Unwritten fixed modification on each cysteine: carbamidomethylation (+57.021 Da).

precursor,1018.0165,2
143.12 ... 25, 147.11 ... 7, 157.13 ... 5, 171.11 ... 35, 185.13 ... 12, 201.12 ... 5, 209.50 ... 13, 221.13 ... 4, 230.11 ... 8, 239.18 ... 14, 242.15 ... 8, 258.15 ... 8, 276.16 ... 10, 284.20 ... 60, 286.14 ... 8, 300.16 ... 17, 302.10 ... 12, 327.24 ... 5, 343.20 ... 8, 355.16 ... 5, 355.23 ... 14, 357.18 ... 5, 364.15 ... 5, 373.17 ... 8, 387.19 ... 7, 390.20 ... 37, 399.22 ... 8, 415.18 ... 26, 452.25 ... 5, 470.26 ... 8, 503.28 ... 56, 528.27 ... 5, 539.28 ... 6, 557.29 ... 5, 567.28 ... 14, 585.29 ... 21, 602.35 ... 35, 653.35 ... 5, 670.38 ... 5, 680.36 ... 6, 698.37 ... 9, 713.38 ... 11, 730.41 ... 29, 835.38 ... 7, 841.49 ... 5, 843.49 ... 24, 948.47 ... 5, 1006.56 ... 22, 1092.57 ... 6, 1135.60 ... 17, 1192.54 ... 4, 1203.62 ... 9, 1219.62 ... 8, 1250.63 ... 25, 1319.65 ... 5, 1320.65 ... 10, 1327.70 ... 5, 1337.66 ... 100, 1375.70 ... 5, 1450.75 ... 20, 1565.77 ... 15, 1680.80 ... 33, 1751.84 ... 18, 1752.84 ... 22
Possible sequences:
1) GILADDISDEYLQVLNEK	99%
Modifications: none
Molecular formula: C89H143N21O33
Cleavages seen: 16 of 17
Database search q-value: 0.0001
From protein: Na(+)/H(+) antiporter NhaS2 (nhaS2, P74393)
Residues: 516-533
Protein's organism: Synechocystis sp.
Matched peaks: 1337.66 = y11, 284.20 = b3, 503.28 = y4, 390.20 = y3, 171.11 = b2, 602.35 = y5, 1680.80 = y14, 730.41 = y6, 415.18 = int(LADD), 1250.63 = y10, 143.12 = a2, 843.49 = y7, 1752.84 = y15 isotope, 1006.56 = y8, 585.29 = b6, 1450.75 = y12, 1751.84 = y15, 300.16 = int(LAD), 1135.60 = y9, 1565.77 = y13, 567.28 = b6-18, 355.23 = b4, 302.10 = int(ADD), 185.13 = int(LA), 713.38 = y6-17, 276.16 = y2, 698.37 = b7, 470.26 = b5, 242.15 = int(LQ), 373.17 = y3-17, 258.15 = y2-18, 147.11 = y1, 680.36 = b7-18, 670.38 = a7, 557.29 = a6, 201.12 = int(IS), 357.18 = int(LNE), 157.13 = int(LA-28), 1319.65 = y11-18, 327.24 = a4, 452.25 = b5-18, 1192.54 = b11

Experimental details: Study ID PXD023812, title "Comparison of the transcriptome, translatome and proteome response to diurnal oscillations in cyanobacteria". Sample source (organism): Synechocystis sp. PCC 6803 substr. GT-I. Experimental condition: strain: PCC 6803 substrain GT-I; material: cells; medium: BG-11; setting: turbidostat photobioreactor, artificial day-night light regime, 7% CO2. The protease used was trypsin. Spectra were recorded on Q Exactive HF using HCD fragmentation.